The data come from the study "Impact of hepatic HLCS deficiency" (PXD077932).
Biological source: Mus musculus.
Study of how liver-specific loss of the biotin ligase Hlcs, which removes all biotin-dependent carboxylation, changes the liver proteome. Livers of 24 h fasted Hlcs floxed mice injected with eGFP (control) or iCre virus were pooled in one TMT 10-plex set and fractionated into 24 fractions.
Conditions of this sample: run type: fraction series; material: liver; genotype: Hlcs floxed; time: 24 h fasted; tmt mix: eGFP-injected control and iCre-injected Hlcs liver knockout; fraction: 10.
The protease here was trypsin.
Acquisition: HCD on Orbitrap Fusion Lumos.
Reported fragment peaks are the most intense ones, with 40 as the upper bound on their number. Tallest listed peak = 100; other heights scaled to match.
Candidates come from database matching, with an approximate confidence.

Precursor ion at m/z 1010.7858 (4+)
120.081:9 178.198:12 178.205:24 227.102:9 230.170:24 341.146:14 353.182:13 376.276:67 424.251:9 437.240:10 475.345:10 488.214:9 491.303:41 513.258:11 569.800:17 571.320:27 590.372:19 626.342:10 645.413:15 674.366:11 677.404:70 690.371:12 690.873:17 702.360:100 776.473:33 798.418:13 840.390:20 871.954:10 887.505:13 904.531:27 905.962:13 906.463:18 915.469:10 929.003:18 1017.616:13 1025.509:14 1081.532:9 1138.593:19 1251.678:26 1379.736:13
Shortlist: {"(tmt)-GHFMPPELLQSQFSILEPPSAPENFIQVSVDK(tmt)": 0.90}
Modified residues: a TMT 6/10/11-plex tag on the N-terminus and a TMT 6/10/11-plex tag on K32
Precursor mass error: -0.7 ppm
Matched intensity: 85%
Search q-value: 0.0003
From protein: Probable gluconokinase (Idnk, Q8R0J8)
Protein positions: 139-170
Neutral mass: 4039.114 Da
Peak annotations: 120.08 -> imm F | 227.10 -> int(PE) | 230.17 -> cleaved tag | 341.15 -> int(PEN) | 353.18 -> int(PPSA) | 376.28 -> y1+ | 424.25 -> b2+ | 437.24 -> int(PPEL) | 488.21 -> int(PENF) | 491.30 -> y2+ | 513.26 -> b7++ | 569.80 -> b8++ | 571.32 -> b3+ | 590.37 -> y3+ | 626.34 -> b9++ | 674.37 -> a4+ | 677.40 -> y4+ | 690.37 -> b10++ | 690.87 -> b10++ M+1 | 702.36 -> b4+ | 776.47 -> y5+ | 887.51 -> y6-NH3+ | 904.53 -> y6+ | 905.96 -> b14-H2O++ | 906.46 -> b14-H2O++ M+1 | 929.00 -> y15++ | 1017.62 -> y7+ | 1025.51 -> b7+ | 1138.59 -> b8+ | 1251.68 -> b9+ | 1379.74 -> b10+